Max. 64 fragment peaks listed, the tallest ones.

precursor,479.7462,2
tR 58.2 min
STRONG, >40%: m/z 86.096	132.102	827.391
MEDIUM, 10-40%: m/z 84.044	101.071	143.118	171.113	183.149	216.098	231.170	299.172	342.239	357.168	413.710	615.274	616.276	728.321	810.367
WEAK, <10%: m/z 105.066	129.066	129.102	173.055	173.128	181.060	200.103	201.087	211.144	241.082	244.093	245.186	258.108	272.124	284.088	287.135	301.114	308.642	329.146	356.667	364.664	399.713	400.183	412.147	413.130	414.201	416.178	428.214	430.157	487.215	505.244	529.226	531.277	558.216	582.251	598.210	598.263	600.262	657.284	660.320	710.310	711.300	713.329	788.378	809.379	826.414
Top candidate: GLQEGDQVL (prob. 99%)
Mods: none
Chemical formula: C40H67N11O16
Monoisotopic mass: 957.4767 Da
Precursor mass error: +1.2 ppm
Explained intensity: 63%
Bonds covered: 6 of 8
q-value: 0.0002
Species: Homo sapiens
Observed mass: 957.478 Da
Peaks accounted for:
imm E-18: 84.044
imm L/I: 86.096
imm Q: 101.071
y1: 132.102
a2: 143.118
b2: 171.113
internal-GD: 173.055
y2: 231.170
internal-DQ: 244.093
internal-QE: 258.108
b3: 299.172
internal-GDQ: 301.114
internal-GDQV: 400.183
b4: 428.214
internal-QEGD: 430.157
y5: 531.277
b6-18: 582.251
b6: 600.262
y6: 660.320
b7-18: 710.310
b7-17: 711.300
b7: 728.321
y7: 788.378
b8-18: 809.379
b8-17: 810.367
b8: 827.391
Apparently also in the isolation window: SQAEAQPLL (2+), giving b2 216.098, y2 245.186, b3 287.135, y3 342.239, b4 416.178, b5 487.215, b6 615.274

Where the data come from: The biological source of the sample is Homo sapiens. Sample conditions: run type: fraction series; strain: SK-N-MC expressing HLA-A*02:01; material: cells; health: Ewing sarcoma; treatment: interferon gamma; dose: 100 IU/mL; time: 24 h; extract: HLA class I peptides (bb7.2 immunoprecipitation); fraction: 6. These peptides were analyzed without prior protease digestion. The peptide ions were fragmented by HCD; the mass spectrometer was Orbitrap Fusion.